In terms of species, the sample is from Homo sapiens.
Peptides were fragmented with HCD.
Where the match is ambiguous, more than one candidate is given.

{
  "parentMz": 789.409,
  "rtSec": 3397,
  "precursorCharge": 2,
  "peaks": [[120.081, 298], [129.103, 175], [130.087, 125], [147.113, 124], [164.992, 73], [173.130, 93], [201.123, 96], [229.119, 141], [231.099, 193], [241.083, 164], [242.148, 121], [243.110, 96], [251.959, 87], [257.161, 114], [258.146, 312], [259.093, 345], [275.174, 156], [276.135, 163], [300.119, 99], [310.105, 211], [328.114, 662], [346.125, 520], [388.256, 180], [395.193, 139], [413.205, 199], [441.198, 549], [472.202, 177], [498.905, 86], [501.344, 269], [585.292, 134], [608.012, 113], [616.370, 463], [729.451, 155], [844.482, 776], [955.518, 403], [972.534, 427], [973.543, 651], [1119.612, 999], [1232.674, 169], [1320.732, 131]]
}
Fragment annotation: y1 (147.113), y2 (275.174), y3 (388.256), y4 (501.344), y5 (616.370), y6 (729.451), y7 (844.482), y8 (972.534), y9 (1119.612), y10 (1232.674), b2 (259.093), b3 (346.125), y1-H2O (129.103), y1-NH3 (130.087), y2-H2O (257.161), y2-NH3 (258.146), y8-NH3 (955.518), b2-H2O (241.083), b3-H2O (328.114), b4-H2O (441.198), a2 (231.099), int(SL-CO) (173.130), int(SL) (201.123), int(DI) (229.119), int(LQ) (242.148), int(FQ) (276.135), int(QDID) (472.202), imm(F) (120.081)
Best candidate: EESLFQDIDLLQK [99%]
Mods: none; Theoretical neutral mass: 1576.7985 Da; Intensity explained: 81%; Taxon: Homo sapiens; Observed mass: 1576.803 Da; Residues the ladder does not order: none